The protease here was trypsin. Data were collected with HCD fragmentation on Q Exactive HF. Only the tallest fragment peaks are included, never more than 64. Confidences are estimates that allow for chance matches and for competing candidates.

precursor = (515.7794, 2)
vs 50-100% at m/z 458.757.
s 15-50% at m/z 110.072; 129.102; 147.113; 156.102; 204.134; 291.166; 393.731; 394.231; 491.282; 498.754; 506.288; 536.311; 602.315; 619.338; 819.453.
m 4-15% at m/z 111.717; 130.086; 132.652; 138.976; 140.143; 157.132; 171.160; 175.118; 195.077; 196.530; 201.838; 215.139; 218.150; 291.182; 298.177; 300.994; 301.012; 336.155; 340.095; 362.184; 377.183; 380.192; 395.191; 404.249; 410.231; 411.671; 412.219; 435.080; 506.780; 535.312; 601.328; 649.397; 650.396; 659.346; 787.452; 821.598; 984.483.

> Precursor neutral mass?
M = (m/z − 1.00728) × 2 = 1029.544 Da.

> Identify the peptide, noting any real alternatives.
1) NPK[Lactyl]QSISGK (prob. 90%)

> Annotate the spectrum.
147.113: y_1, 204.134: y_2, 291.166: y_3, 404.249: y_4, 491.282: y_5, 619.338: y_6, 819.453: y_7, 410.231: y_7^2+, 458.757: y_8^2+, 412.219: b_3, 129.102: y_1-H2O, 130.086: y_1-NH3, 601.328: y_6-H2O, 602.315: y_6-NH3, 195.077: b_2-NH3, 395.191: b_3-NH3, 362.184: b_6-NH3^2+, 506.780: p-H2O^2+, 298.177: internal-PK[Lactyl]

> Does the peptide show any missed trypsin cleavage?
There are none.

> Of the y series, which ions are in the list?
y1, y2, y3, y4, y5, y6, y7 and y8.